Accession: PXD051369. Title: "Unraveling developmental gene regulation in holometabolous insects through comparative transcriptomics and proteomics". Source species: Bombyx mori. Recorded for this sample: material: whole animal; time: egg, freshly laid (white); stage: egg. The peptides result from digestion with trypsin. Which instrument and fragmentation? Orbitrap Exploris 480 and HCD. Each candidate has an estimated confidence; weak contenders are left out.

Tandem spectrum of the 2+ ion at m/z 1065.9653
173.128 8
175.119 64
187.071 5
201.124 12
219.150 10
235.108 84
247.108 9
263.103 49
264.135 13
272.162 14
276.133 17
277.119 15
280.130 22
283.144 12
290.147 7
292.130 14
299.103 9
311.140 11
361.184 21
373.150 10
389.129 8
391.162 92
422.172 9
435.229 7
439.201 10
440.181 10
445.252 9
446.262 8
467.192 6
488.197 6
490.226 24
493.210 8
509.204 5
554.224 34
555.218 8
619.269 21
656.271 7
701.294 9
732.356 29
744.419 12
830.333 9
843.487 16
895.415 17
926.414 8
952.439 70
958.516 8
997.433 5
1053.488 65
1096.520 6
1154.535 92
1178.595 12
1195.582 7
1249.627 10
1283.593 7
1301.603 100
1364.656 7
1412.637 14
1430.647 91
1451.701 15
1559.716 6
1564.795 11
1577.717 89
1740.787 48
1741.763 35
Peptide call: DFQYFEFTTGYLEEADR
Probability: 99%
Elemental formula: C98H131N21O33 | Matched intensity: 80% | Observed mass: 2129.916 Da
Fragment assignments:
ion	m/z
y1+	175.119
int(AD)	187.071
a2+	235.108
b2+	263.103
int(QY-CO)	264.135
int(FQ)	276.133
int(FE)	277.119
int(YF-CO)	283.144
y2+	290.147
int(QY)	292.130
int(YF)	311.140
y3+	361.184
b3-H2O+	373.150
b3+	391.162
int(YFE-H2O)	422.172
int(FQY)	439.201
int(YFE)	440.181
y4+	490.226
b4+	554.224
y5+	619.269
b5+	701.294
y6+	732.356
b6+	830.333
y7+	895.415
y15-NH3++	926.414
y8+	952.439
y9+	1053.488
y10+	1154.535
y11-H2O+	1283.593
y11+	1301.603
y12-H2O+	1412.637
y12+	1430.647
y13-H2O+	1559.716
y13+	1577.717
y14+	1740.787
Likely interfering peptide: SLAYMLSDAGYDVWLGNVR [z=2] - b2+ 201.124, b3+ 272.162, y4+ 445.252, y6+ 744.419, y7+ 843.487, y8+ 958.516, y10+ 1178.595, y11+ 1249.627, y12+ 1364.656, y13+ 1451.701